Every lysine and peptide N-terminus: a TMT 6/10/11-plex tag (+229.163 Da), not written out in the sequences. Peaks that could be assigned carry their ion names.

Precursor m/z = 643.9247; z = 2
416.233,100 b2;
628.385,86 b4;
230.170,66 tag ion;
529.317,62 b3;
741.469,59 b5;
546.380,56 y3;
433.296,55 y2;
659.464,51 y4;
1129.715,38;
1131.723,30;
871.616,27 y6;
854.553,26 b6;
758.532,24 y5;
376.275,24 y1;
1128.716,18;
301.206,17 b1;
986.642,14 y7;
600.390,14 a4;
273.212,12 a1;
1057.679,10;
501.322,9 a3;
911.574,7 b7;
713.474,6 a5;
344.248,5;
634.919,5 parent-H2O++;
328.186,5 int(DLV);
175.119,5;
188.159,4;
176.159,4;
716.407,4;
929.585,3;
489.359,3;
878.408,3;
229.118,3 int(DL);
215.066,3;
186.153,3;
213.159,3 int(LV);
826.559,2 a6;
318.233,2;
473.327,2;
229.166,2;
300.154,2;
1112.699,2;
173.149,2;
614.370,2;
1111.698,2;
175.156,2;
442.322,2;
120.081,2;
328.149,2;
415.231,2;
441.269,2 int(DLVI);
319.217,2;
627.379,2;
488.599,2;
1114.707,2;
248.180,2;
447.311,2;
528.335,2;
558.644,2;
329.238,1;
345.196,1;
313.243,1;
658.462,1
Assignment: ADLVILGK (secure, 99%)
PTMs: only the fixed ones | Formula: C54[13C]8H109N11[15N]2O15 | Mass error: -2.1 ppm | Explained intensity: 80% | Bond coverage: 7 of 7 | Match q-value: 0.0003 | Organism: Drosophila melanogaster | Precursor neutral mass: 1285.835 Da | Order not shown by the fragments: none

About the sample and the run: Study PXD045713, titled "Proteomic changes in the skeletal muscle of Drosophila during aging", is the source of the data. Organism(s): Drosophila melanogaster. Recorded for this sample: run type: fraction series; strain: w1118; material: thorax (skeletal muscle), male; mixed conditions: age 1 week and 8 weeks; fraction: 4. The protein sample was treated with trypsin for digestion. MS/MS on Orbitrap Fusion, fragmentation by HCD.